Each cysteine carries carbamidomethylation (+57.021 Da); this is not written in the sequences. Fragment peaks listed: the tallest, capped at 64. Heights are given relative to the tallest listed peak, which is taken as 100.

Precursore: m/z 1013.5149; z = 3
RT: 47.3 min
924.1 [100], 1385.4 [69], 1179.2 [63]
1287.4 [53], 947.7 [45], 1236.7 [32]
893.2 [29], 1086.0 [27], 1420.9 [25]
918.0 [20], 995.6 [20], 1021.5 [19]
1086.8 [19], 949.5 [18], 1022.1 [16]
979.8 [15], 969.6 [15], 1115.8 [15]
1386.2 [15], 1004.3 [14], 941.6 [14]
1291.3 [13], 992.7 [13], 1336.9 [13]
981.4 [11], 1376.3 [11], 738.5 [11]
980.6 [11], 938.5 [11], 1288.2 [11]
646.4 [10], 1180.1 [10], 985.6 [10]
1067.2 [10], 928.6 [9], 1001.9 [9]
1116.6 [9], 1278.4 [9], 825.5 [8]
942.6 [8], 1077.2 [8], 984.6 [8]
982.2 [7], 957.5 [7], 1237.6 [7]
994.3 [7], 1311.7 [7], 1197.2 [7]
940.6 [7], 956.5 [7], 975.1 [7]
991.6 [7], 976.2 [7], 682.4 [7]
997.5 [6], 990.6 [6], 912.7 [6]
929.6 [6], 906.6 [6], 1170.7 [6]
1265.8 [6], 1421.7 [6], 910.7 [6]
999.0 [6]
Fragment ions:
y6: 646.4
y12++: 738.5
y15++ +PLV: 893.2
y16++ +L: 949.5
y18++ +GS: 1021.5
y19++ +E: 1086.0
y20++ +W: 1179.2
y21++ +D: 1236.7
y22++ +T: 1287.4
y23++ +V: 1336.9
y24++ +P: 1385.4
y24+++: 924.1
y25++ +A: 1420.9
y25+++: 947.7
b7: 682.4
b9 +WE: 997.5
b18++: 981.4
b21++ +CRD: 1197.2
y11-NH3: 1311.7
y16-H2O++: 940.6
y24-H2O++: 1376.3
Rank 1: TPAPVTDWEGSLPLVFNHCRDASLISR (0.99)
PTMs: only the fixed ones; Chemical formula: C134H208N38O41S; Calculated monoisotopic mass: 3037.5080 Da; Precursor mass error: +4.9 ppm; Matched intensity: 57%; Bonds covered: 13 of 26; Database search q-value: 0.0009; Measured neutral mass: 3037.523 Da; Stretches of unproven order: T1-P2, G10-S11, P13-V15, F16-H18, C19-D21, A22-R27

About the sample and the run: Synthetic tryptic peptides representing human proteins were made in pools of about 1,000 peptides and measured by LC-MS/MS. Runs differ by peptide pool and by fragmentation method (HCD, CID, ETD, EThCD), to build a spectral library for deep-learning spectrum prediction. Conditions of this sample: run type: standard; material: synthetic tryptic peptide pool. Data were collected with CID fragmentation on Orbitrap Fusion ETD. Fragment tolerance: 0.5 m/z. These are synthetic peptides, not a digest.